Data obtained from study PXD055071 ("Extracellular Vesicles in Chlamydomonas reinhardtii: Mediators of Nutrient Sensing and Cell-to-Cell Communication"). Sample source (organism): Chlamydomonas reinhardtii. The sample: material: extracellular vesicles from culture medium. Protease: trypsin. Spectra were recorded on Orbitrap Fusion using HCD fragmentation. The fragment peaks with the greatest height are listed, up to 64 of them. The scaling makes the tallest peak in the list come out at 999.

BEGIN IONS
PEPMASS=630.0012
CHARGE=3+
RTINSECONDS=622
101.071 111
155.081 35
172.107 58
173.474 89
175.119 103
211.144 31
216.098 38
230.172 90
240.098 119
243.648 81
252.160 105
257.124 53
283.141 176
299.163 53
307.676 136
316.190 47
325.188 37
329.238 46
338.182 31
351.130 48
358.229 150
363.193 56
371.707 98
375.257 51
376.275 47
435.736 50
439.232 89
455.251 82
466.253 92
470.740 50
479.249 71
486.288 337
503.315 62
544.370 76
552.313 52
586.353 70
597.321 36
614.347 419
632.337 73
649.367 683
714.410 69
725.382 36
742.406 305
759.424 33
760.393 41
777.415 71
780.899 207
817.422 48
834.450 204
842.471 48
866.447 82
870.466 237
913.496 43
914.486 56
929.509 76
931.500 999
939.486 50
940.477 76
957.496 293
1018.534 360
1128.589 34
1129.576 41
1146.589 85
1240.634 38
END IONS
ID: [TMT6plex]-QQQQQSPGQPITYR
Chance of being right: 0.99
Error: +0.9 ppm | Intensity explained: 74% | Cleavages seen: 12 of 13 | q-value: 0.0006 | Protein's organism: Chlamydomonas reinhardtii | Measured neutral mass: 1886.982 Da | Residues whose order the peaks leave open: G8-Q9
Peak annotations: 931.500 -> y8; 649.367 -> y5; 614.347 -> b3; 1018.534 -> y9; 486.288 -> b2; 742.406 -> b4; 957.496 -> b6; 870.466 -> b5; 834.450 -> y7; 283.141 -> internal PGQ; 358.229 -> b1; 101.071 -> immonium Q; 175.119 -> y1; 466.253 -> y8²⁺; 230.172 -> tag ion; 439.232 -> y3; 1146.589 -> y10; 940.477 -> b6-NH3; 632.337 -> y5-NH3; 586.353 -> a3; 714.410 -> a4; 257.124 -> internal QQ; 552.313 -> y4; 939.486 -> b6-H2O; 817.422 -> y7-NH3; 842.471 -> a5; 913.496 -> y8-H2O; 760.393 -> y6-NH3; 1129.576 -> y10-NH3; 216.098 -> internal QS; 325.188 -> y5²⁺; 597.321 -> b3-NH3; 725.382 -> b4-NH3; 155.081 -> internal PG; 1128.589 -> y10-H2O; 338.182 -> y2; 211.144 -> internal PI